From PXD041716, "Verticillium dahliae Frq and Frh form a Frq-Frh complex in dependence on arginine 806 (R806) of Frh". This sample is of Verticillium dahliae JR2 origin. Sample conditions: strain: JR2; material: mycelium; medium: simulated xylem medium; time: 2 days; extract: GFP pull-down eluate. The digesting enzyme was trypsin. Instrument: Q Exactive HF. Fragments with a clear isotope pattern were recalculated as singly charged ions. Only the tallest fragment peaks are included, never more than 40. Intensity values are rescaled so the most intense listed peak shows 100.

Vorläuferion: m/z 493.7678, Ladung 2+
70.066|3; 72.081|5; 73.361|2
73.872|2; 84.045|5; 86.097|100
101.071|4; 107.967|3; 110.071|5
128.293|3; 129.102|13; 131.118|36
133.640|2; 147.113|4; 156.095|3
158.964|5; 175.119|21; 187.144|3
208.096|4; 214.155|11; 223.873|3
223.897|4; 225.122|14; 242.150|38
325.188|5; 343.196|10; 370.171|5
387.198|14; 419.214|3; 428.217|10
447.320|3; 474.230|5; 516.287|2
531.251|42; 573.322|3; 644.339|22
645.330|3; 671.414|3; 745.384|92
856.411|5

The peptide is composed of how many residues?
Number of residues: 9.

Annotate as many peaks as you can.
m/z 70.066: imm(P)
m/z 84.045: imm(Q-NH3)
m/z 86.097: imm(L/I)
m/z 101.071: imm(Q)
m/z 175.119: y1
m/z 214.155: a2
m/z 225.122: b2-NH3
m/z 242.150: b2
m/z 325.188: b3-H2O
m/z 343.196: b3
m/z 370.171: y3-NH3
m/z 387.198: y3
m/z 428.217: y8-H2O 2+
m/z 474.230: y4
m/z 531.251: y5
m/z 644.339: y6
m/z 745.384: y7
m/z 856.411: y8-NH3

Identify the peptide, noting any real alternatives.
IQTLGSPDR, near certain